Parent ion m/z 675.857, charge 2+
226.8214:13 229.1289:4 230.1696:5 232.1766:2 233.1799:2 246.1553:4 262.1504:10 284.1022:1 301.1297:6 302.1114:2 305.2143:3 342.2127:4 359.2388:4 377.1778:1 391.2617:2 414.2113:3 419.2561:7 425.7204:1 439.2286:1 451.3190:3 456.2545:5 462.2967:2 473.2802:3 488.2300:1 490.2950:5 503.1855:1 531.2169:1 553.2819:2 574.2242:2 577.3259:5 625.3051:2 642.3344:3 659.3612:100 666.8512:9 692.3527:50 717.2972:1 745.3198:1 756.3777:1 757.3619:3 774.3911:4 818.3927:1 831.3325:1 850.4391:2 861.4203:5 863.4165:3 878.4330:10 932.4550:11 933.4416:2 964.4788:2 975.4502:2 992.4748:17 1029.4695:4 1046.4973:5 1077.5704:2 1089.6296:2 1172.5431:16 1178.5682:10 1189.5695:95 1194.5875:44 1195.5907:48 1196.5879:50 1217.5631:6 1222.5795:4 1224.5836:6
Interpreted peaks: {"246.1553": "y2 +AR", "359.2388": "y3 +L", "473.2802": "y4 +N", "659.3612": "y5 +W", "774.3911": "y6 +D", "861.4203": "y7 +S", "932.4550": "y8 +A", "419.2561": "b1 +[TMTpro]-N", "490.2950": "b2 +A", "577.3259": "b3 +S", "692.3527": "b4 +D", "878.4330": "b5 +W", "992.4748": "b6 +N", "229.1289": "y2-17", "342.2127": "y3-17", "456.2545": "y4-17", "642.3344": "y5-17", "756.3777": "y6-18", "757.3619": "y6-17", "975.4502": "b6-17", "391.2617": "a1", "462.2967": "a2", "850.4391": "a5", "964.4788": "a6", "666.8512": "p-18^2", "301.1297": "internal WN", "302.1114": "internal DW", "414.2113": "internal WNL", "503.1855": "internal SDWN", "305.2143": "intact tag"}
Match: [TMTpro]-NASDWNLAR [99%]
Calculated monoisotopic mass: 1349.7013 Da
Backbone bonds with an ion: 7 of 8
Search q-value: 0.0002
Protein match: Acetyl-CoA acyltransferase (Bd2070, Q6MLE2)
Location: 65-73
Taxon: Bdellovibrio bacteriovorus
Residues the ladder does not order: A8-R9

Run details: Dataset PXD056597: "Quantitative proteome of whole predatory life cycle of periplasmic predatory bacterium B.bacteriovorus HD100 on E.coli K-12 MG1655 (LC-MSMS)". Sample from Bdellovibrio bacteriovorus HD100. Sample conditions: strain: HD100 and K-12 MG1655; material: cell pellet; genotype: wild type; medium: Ca/HEPES buffer. Proteolysis was carried out with trypsin. Run on Orbitrap Fusion Lumos.